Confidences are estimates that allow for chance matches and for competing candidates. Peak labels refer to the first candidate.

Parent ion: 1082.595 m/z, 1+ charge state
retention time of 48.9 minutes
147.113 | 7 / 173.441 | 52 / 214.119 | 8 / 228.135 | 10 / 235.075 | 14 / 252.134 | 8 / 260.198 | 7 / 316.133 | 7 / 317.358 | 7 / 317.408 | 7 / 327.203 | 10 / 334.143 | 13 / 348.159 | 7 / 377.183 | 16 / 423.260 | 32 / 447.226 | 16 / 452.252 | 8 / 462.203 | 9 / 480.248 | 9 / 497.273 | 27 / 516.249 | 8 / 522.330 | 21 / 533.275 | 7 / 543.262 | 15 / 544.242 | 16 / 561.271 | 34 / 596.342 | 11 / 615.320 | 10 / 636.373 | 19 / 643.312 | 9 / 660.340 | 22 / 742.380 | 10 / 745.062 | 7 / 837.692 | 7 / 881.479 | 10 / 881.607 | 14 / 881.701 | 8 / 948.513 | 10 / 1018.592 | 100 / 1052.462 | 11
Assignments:
m/z 147.113: y1+ +K
m/z 260.198: y2+ +L
m/z 423.260: y3+ +Y
m/z 522.330: y4+ +V
m/z 636.373: y5+ +N
m/z 334.143: b3+ +VSM[+15.9949]
m/z 447.226: b4+ +L
m/z 561.271: b5+ +N
m/z 660.340: b6+ +V
m/z 497.273: b5-CH4SO+
m/z 543.262: b5-H2O+
m/z 544.242: b5-NH3+
m/z 596.342: b6-CH4SO+
m/z 643.312: b6-NH3+
m/z 533.275: a5+
m/z 1018.592: parent-CH4SO+
m/z 327.203: int LNV
m/z 348.159: int SM[+15.9949]L
m/z 377.183: int NVY
m/z 462.203: int SM[+15.9949]LN
Leading candidate: VSM[+15.9949]LNVYLK 99%
Mods: oxidation on M3
Molecular formula: C49H83N11O14S
Cleavages seen: 6 of 8
Organism: Homo sapiens
Precursor neutral mass: 1081.588 Da
Residues whose order the peaks leave open: V1-M3

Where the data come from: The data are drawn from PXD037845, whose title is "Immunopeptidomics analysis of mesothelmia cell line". Origin (species): Homo sapiens. Enzyme field: none; sample not digested. These spectra were measured on Orbitrap Fusion.